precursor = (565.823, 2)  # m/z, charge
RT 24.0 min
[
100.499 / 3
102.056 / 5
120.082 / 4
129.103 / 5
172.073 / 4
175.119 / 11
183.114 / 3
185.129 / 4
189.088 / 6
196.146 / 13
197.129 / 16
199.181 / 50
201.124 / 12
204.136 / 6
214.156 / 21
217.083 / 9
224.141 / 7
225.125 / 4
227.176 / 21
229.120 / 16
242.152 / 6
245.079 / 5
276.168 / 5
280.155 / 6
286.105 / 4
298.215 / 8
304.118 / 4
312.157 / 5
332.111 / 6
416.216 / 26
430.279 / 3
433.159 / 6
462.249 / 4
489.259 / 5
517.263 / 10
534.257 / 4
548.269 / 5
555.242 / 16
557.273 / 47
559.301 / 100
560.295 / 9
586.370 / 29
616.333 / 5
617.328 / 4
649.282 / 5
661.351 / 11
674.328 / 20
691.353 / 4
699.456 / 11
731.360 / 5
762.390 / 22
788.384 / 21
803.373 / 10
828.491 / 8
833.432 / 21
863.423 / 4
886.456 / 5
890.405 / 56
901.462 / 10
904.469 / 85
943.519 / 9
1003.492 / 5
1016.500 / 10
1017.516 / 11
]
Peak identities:
175.119	y1
199.181	a2
227.176	b2
298.215	b3
489.259	y4
560.295	y5
661.351	y6
762.390	y7
833.432	y8
886.456	y9-H2O
904.469	y9
Potential peptides: {"IIAATTAAGWR": "almost certain, 99%"}
Chemical formula: C51H83N15O14
Explained intensity: 28%
Order not shown by the fragments: A8-W10
Another precursor seems to contribute: IDIGDVTPDGK (2+, m/z 565.29): y2 204.136, b2 229.120, y4 416.216, y5 517.263, y6 616.333, y7 731.360, y8 788.384, y9 901.462, y10 1016.500

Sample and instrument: The sample: material: cells; genotype: wild type; treatment: electron donor: methanol; dose: 20 mM; medium: sulfate basal medium with cobalt and vitamin B12; time: mid-exponential phase. The proteins underwent trypsin digestion. Spectra from Orbitrap Exploris 480, fragmentation method HCD.